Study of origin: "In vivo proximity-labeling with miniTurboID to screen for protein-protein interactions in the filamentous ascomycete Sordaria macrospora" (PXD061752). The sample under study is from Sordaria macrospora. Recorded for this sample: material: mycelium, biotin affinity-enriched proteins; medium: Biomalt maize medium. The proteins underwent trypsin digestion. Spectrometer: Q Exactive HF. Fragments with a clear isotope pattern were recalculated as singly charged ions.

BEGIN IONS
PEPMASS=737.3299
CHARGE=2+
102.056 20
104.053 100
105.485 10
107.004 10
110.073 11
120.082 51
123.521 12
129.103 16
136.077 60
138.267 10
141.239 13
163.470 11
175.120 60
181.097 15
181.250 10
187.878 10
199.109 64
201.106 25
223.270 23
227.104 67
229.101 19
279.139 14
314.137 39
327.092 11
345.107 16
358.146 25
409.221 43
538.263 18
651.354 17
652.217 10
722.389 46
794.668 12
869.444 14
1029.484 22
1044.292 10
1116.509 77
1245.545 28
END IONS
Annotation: {"y(1)": 175.120, "y(3)": 409.221, "y(4)": 538.263, "y(5)": 651.354, "y(6)": 722.389, "y(7)": 869.444, "y(8)": 1029.484, "y(9)": 1116.509, "y(10)": 1245.545, "b(2)": 229.101, "b(3)": 358.146, "a(2)": 201.106, "int(PE-CO)": 199.109, "int(PE)": 227.104, "int(PES)": 314.137, "Imm-E": 102.056, "Imm-M": 104.053, "Imm-F": 120.082, "Imm-Y": 136.077}
Interpretation: MPESC[Carbamidomethyl]FALEYAR - 0.99
Mods: carbamidomethylation on C5 | Calculated mass: 1472.6428 Da | Error: +1.6 ppm | Matched intensity: 78% | Protein match: C-8 sterol isomerase (SMACR_04431, A0A8S9A3E8) | Measured neutral mass: 1472.645 Da | Residues whose order the peaks leave open: M1-P2, Y10-A11